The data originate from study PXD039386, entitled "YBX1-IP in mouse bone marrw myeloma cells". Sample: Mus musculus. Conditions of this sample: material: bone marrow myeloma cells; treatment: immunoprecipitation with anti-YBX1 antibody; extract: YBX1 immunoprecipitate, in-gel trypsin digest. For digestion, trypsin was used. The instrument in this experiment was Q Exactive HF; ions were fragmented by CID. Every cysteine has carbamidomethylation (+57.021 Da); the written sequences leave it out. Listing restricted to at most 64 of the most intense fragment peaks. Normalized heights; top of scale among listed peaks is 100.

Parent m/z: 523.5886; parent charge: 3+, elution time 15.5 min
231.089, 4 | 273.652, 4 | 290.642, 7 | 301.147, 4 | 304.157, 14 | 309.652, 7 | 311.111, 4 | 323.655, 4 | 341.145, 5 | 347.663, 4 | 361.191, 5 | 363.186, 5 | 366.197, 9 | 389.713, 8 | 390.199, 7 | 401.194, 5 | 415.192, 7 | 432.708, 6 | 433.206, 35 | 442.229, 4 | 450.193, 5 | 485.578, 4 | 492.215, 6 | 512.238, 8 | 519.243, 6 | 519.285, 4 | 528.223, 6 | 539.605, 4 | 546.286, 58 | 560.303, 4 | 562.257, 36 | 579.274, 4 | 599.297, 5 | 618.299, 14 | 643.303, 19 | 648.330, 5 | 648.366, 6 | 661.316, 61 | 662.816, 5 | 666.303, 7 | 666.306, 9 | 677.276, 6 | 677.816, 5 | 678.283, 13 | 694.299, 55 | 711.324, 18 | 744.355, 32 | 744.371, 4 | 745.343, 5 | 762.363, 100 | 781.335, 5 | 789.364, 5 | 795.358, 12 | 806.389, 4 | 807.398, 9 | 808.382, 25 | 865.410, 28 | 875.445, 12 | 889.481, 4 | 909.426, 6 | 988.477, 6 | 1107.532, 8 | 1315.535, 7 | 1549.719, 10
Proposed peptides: {"N(-nh3)KHEAMITDLEER": "tentative"}
Precursor neutral mass: 1567.744 Da
Annotation: 304.157 = y2, 433.206 = y3, 546.286 = y4, 273.652 = y4²⁺, 661.316 = y5, 762.363 = y6, 875.445 = y7, 492.215 = b4, 694.299 = b6, 807.398 = b7, 512.238 = b9²⁺, 415.192 = y3-H2O, 643.303 = y5-H2O, 744.355 = y6-H2O, 745.343 = y6-NH3, 988.477 = y8-H2O, 677.276 = b6-NH3, 789.364 = b7-H2O, 666.303 = a6